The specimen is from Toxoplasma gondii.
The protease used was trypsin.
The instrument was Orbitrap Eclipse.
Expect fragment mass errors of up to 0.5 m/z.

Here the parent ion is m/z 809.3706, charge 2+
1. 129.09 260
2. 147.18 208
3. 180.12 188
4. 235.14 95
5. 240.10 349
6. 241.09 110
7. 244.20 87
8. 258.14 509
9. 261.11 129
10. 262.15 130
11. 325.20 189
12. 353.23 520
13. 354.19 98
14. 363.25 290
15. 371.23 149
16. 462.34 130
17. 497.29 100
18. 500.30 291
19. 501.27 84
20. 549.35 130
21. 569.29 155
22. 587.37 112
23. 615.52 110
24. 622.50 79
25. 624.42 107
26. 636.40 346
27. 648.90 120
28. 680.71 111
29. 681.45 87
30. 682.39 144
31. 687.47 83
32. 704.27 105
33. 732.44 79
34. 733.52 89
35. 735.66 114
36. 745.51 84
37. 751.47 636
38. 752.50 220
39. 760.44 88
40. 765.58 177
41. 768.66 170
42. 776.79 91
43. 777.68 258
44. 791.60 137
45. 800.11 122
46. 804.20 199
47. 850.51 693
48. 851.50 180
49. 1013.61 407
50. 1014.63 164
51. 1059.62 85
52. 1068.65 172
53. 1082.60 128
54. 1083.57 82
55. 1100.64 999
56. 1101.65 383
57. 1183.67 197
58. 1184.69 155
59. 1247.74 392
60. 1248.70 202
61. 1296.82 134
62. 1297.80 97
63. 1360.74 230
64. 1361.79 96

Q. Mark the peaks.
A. 147.18 -> y1 +K | 262.15 -> y2 +D | 363.25 -> y3 +T | 462.34 -> y4 +V | 549.35 -> y5 +S | 636.40 -> y6 +S | 751.47 -> y7 +D | 850.51 -> y8 +V | 1013.61 -> y9 +Y | 1100.64 -> y10 +S | 1247.74 -> y11 +M[+15.9949] | 624.42 -> y11++ | 1360.74 -> y12 +I | 258.14 -> b2 +EQ | 371.23 -> b3 +I | 244.20 -> y2-H2O | 1082.60 -> y10-H2O | 240.10 -> b2-H2O | 353.23 -> b3-H2O | 500.30 -> b4-H2O | 587.37 -> b5-H2O | 752.50 -> y7 iso1 | 851.50 -> y8 iso1 | 1014.63 -> y9 iso1 | 1101.65 -> y10 iso1 | 1248.70 -> y11 iso1 | 1361.79 -> y12 iso1

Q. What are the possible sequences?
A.
- EQIM[+15.9949]SYVDSSVTDK | very strong, 99%

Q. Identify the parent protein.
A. Uncharacterized protein (TGME49_214220, S8GDR1), residues 156 to 169.

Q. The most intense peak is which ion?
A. The peak at m/z 1100.64 is y10: the last 10 residues (SYVDSSVTDK), charge 1+.